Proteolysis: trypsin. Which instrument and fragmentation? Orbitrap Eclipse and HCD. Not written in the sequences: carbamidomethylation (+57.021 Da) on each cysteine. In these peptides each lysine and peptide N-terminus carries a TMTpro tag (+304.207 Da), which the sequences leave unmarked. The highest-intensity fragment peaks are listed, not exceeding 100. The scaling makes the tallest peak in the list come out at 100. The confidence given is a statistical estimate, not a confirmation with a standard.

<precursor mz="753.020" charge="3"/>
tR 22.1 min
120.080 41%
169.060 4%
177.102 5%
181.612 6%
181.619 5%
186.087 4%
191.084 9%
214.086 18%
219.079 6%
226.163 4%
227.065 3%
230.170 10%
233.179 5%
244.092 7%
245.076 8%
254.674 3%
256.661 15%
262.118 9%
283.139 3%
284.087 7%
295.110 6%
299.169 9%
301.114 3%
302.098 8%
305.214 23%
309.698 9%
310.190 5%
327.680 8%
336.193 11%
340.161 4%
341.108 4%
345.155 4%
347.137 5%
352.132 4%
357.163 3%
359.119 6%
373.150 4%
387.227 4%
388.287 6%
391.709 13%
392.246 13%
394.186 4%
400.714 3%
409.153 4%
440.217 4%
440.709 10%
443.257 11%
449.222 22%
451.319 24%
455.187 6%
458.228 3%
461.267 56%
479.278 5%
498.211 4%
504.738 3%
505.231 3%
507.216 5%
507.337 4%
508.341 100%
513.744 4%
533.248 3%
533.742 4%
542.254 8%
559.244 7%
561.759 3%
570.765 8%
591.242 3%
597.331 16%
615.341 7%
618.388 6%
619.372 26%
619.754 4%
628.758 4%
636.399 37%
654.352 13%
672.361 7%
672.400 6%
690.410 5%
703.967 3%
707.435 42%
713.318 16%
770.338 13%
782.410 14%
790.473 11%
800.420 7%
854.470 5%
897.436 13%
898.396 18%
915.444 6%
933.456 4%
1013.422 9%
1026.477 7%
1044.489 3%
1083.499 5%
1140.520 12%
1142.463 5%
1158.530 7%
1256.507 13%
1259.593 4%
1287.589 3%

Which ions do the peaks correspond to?
451.319 y1 +K | 226.163 y1++ | 508.341 y2 +G | 254.674 y2++ | 636.399 y3 +Q | 707.435 y4 +A | 854.470 y5 +M[Oxidation] | 392.246 b1 +S | 559.244 b2 +S[Phospho] | 713.318 b4 +PG | 770.338 b5 +G | 898.396 b6 +Q | 1013.422 b7 +D | 1142.463 b8 +E | 1256.507 b10 +GG | 618.388 y3-H2O | 619.372 y3-NH3 | 310.190 y3-NH3++ | 690.410 y4-NH3 | 790.473 y5-CH4SO | 461.267 b2-H3PO4 | 615.341 b4-H3PO4 | 672.361 b5-H3PO4 | 800.420 b6-H3PO4 | 915.444 b7-H3PO4 | 1044.489 b8-H3PO4 | 1158.530 b10-H3PO4 | 186.087 internal-GQ | 191.084 internal-M[Oxidation]A-CO | 219.079 internal-M[Oxidation]A | 227.065 internal-DE-H2O | 244.092 internal-QD | 245.076 internal-DE | 262.118 internal-GGF | 284.087 internal-DEG-H2O | 295.110 internal-FM[Oxidation] | 301.114 internal-GQD | 302.098 internal-DEG | 340.161 internal-PGGQ | 347.137 internal-M[Oxidation]AQ | 352.132 internal-GFM[Oxidation] | 359.119 internal-DEGG | 409.153 internal-GGFM[Oxidation] | 455.187 internal-PGGQD | 120.080 imm(F) | 305.214 whole tag

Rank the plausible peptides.
SS[Phospho]PGGQDEGGFM[Oxidation]AQGK [98%]

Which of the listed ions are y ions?
y1, y2, y3, y4 and y5.